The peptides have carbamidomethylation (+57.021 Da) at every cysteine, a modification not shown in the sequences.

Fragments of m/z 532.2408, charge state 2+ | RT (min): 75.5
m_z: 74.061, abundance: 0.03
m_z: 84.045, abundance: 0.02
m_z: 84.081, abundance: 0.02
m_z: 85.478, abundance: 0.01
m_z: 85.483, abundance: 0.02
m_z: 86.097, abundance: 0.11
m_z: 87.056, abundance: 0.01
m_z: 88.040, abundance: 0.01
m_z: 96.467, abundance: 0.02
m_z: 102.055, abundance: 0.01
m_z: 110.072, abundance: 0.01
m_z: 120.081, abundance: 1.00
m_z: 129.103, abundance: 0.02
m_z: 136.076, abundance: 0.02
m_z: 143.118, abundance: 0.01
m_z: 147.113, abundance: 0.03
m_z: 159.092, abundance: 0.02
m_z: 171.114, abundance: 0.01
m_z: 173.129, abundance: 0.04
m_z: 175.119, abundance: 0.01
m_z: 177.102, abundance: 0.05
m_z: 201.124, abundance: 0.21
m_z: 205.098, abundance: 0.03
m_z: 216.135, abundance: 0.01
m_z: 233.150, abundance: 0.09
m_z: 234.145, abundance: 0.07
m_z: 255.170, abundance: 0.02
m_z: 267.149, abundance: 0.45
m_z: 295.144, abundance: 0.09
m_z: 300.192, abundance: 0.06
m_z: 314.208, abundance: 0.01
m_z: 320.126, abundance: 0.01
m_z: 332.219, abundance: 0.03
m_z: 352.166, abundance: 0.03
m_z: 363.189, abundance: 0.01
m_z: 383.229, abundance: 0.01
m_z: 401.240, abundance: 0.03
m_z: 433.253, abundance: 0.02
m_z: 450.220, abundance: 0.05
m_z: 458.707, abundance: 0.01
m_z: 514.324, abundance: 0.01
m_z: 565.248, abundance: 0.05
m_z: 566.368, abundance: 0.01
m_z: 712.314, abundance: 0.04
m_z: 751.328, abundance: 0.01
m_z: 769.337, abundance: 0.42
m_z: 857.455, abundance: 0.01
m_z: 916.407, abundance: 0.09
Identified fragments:
y1 147.113
y2 234.145
y3 363.189
y4 450.220
y5 565.248
y6 712.314
y7 769.337
y8 916.407
y8²⁺ 458.707
b2 295.144
b3 352.166
y1-H2O 129.103
y2-H2O 216.135
y7-H2O 751.328
a2 267.149
internal FG-CO 177.102
internal FG 205.098
internal GFD 320.126
E-H2O immonium 84.045
K-NH3 immonium 84.081
D immonium 88.040
E immonium 102.055
F immonium 120.081
Shortlist: {"FFGFDSESK": 0.99}
Modifications: none; Chemical formula: C50H66N10O16; Error: +1.1 ppm; Backbone bonds with an ion: 8 of 8; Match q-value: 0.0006; Protein's organism: Pristionchus pacificus

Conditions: Species in the dataset: Caenorhabditis briggsae and Pristionchus pacificus. Sample details: material: whole animals (gravid adults); genotype: wild type; treatment: IgG control (rabbit IgG); time: adult; extract: immunoprecipitation. Protease for the digest: trypsin. Run on Q Exactive Plus, fragmented with HCD.